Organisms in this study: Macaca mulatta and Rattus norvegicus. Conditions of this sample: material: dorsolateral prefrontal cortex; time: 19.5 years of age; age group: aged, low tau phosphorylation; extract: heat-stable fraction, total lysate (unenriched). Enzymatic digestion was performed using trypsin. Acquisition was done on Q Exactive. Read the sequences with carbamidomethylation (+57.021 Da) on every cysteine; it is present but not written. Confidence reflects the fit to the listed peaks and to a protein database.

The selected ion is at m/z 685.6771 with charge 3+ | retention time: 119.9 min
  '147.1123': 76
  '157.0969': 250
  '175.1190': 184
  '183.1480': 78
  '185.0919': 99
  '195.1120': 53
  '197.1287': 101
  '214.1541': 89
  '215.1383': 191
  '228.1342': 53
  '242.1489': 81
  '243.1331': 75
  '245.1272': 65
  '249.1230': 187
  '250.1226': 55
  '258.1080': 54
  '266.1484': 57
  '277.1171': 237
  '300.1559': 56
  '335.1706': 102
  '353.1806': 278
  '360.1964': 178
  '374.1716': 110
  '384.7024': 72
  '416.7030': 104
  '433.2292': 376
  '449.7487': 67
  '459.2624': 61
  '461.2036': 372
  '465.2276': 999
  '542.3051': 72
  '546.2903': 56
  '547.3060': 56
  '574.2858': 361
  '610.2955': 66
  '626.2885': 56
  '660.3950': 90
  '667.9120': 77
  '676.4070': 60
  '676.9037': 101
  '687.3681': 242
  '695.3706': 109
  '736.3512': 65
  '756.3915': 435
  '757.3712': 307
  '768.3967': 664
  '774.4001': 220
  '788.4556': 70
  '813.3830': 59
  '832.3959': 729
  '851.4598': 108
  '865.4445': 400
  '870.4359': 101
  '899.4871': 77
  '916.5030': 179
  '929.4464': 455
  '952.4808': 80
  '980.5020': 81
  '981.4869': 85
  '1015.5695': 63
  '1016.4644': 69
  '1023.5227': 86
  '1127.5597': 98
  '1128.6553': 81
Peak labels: 175.1190 -> y1 | 360.1964 -> y3 | 459.2624 -> y4 | 832.3959 -> y7 | 416.7030 -> y7²⁺ | 929.4464 -> y8 | 465.2276 -> y8²⁺ | 1016.4644 -> y9 | 185.0919 -> b2 | 461.2036 -> b4 | 574.2858 -> b5 | 687.3681 -> b6 | 774.4001 -> b7 | 542.3051 -> y5-CH4SO | 768.3967 -> y7-CH4SO | 384.7024 -> y7-CH4SO²⁺ | 865.4445 -> y8-CH4SO | 433.2292 -> y8-CH4SO²⁺ | 952.4808 -> y9-CH4SO | 1023.5227 -> y10-CH4SO | 756.3915 -> b7-H2O | 157.0969 -> a2 | 546.2903 -> a5 | 195.1120 -> internal PP | 215.1383 -> internal EI-CO | 243.1331 -> internal EI | 245.1272 -> internal PF | 249.1230 -> internal FE-CO | 266.1484 -> internal PPA | 277.1171 -> internal FE | 353.1806 -> internal SPPA | 374.1716 -> internal PFE
Ranking:
1) SPFEIISPPASPPEM[Oxidation]VGQR: very high, 99%
Modifications: oxidation on M15; Formula: C91H143N23O29S; Monoisotopic mass: 2054.0143 Da; Share of listed intensity explained: 74%; Bond coverage: 11 of 18; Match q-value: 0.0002; Neutral mass: 2054.009 Da; Order not shown by the fragments: S1-P2, F3-E4, P8-A10, P13-M15, G17-Q18